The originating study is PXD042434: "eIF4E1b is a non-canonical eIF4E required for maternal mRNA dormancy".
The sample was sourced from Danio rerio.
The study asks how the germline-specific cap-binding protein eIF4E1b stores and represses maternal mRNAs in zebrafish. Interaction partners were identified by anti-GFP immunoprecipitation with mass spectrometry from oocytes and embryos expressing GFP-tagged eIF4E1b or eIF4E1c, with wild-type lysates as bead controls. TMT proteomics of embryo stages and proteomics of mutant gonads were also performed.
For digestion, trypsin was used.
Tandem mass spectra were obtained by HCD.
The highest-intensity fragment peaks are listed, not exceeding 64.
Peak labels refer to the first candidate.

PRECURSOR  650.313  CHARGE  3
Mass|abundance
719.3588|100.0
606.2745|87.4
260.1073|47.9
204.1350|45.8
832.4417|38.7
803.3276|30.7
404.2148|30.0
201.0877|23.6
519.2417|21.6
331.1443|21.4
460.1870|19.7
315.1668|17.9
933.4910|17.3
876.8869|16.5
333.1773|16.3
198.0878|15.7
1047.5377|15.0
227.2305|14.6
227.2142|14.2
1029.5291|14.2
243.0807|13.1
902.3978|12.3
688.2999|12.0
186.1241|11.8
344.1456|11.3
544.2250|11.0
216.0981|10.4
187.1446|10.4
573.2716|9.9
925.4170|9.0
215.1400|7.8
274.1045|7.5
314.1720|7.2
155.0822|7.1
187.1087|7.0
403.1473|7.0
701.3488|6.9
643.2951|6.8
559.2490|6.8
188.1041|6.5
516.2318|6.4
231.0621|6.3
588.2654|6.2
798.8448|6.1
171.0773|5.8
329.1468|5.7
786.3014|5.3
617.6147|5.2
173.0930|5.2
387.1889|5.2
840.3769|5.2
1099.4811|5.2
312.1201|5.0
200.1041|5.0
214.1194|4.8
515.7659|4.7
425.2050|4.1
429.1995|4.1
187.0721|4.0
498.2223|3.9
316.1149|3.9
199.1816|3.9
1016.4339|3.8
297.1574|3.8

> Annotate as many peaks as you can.
204.1350 y2 +GK, 333.1773 y3 +E, 404.2148 y4 +A, 519.2417 y5 +D, 606.2745 y6 +S, 719.3588 y7 +L, 832.4417 y8 +L, 933.4910 y9 +T, 1047.5377 y10 +N, 260.1073 b2 +MQ, 331.1443 b3 +A, 460.1870 b4 +E, 573.2716 b5 +L, 688.2999 b6 +D, 803.3276 b7 +N(deam), 902.3978 b8 +V, 1016.4339 b9 +N, 186.1241 y2-H2O, 187.1087 y2-NH3, 315.1668 y3-H2O, 387.1889 y4-NH3, 588.2654 y6-H2O, 701.3488 y7-H2O, 1029.5291 y10-H2O, 243.0807 b2-NH3, 786.3014 b7-NH3, 1099.4811 b10-H2O, 173.0930 AE-CO internal, 187.0721 DA internal, 187.1446 TL-CO internal, 188.1041 NT-CO internal, 198.0878 NT-H2O internal, 200.1041 QA internal, 201.0877 AE internal, 214.1194 VN internal, 215.1400 TL internal, 216.0981 NT internal, 231.0621 DN(deam) internal, 274.1045 SDA internal, 314.1720 AEL internal, 316.1149 DAE internal, 329.1468 QAE internal, 344.1456 LDN(deam) internal, 403.1473 SDAE internal, 429.1995 AELD internal

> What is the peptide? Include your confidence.
MQAELDN(deam)VNTLLSDAEGK
Estimated confidence: 99%
Alternatives: none close

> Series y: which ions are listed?
y2, y3, y4, y5, y6, y7, y8, y9 and y10.

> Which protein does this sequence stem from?
Myosin-9 isoform X1 (myh9b, A0AC58J082), residues 1281 to 1298.

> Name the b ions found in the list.
b2, b3, b4, b5, b6, b7, b8 and b9.